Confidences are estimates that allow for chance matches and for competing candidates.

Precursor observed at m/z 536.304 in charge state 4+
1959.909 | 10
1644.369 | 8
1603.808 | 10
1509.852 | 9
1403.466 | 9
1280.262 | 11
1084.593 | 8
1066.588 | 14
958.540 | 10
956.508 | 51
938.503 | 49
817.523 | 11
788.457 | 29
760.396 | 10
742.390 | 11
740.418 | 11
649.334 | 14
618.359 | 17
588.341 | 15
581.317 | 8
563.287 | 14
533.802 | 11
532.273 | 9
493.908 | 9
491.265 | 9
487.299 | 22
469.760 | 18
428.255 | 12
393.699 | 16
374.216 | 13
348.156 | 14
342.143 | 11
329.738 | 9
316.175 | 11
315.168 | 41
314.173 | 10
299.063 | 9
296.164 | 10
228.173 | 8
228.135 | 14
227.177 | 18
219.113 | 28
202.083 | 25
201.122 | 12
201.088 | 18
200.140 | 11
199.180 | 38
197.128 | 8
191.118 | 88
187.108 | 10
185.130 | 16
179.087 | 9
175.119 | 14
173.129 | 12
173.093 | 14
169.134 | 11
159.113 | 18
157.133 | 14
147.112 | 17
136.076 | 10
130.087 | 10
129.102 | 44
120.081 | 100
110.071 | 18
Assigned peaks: 175.119 = y1; 374.216 = y3; 487.299 = y4; 760.396 = y7; 219.113 = b2; 348.156 = b3; 532.273 = b5; 742.390 = y7-H2O; 938.503 = y9-H2O; 469.760 = y9-H2O 2+; 533.802 = y10-H2O 2+; 740.418 = y14-H2O 2+; 191.118 = a2; 157.133 = internal AL-CO; 169.134 = internal PV-CO; 173.093 = internal EA-CO; 173.129 = internal LS-CO; 185.130 = internal AL; 197.128 = internal PV; 199.180 = internal LL-CO; 200.140 = internal NI-CO; 201.088 = internal EA; 201.122 = internal LS; 202.083 = internal SN; 227.177 = internal LL; 228.135 = internal NI; 228.173 = internal VK; 296.164 = internal EAL-H2O; 314.173 = internal EAL; 315.168 = internal LSN; 120.081 = immonium F
Proposed sequence: AFEALLSNIVKPVASDIQAR (confidence 90%)
Elemental formula: C96H160N26O29 | Theoretical neutral mass: 2141.1845 Da | Explained intensity: 59% | Precursor neutral mass: 2141.187 Da | Residues whose order the peaks leave open: A1-F2, A4-L5, L6-V13, A14-D16, Q18-A19

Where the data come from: The sample: run type: standard. The experiment used HCD for fragmentation. Origin: chemical peptide synthesis.